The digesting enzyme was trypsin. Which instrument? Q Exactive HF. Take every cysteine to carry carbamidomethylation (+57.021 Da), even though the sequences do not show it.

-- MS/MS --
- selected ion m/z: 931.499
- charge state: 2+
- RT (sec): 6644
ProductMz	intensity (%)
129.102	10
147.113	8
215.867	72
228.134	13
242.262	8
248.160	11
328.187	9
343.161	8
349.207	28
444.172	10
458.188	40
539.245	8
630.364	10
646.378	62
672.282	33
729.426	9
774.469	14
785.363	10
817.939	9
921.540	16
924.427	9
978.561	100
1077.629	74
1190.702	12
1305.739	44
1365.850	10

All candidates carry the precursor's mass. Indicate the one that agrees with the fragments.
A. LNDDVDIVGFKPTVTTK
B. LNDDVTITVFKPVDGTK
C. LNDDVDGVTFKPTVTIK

It's A: LNDDVDIVGFKPTVTTK. The b and y ions that match come to 16 for A, 7 for B and 8 for C.

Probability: 0.99
Interpreted peaks:
147.11,y1
248.16,y2
349.21,y3
646.38,y6
774.47,y7
921.54,y8
978.56,y9
1077.63,y10
1190.70,y11
1305.74,y12
817.94,y15 2+
228.13,b2
343.16,b3
458.19,b4
672.28,b6
785.36,b7
129.10,y1-H2O
539.25,b5-H2O
924.43,b9-NH3
328.19,int. VDI
444.17,int. NDDV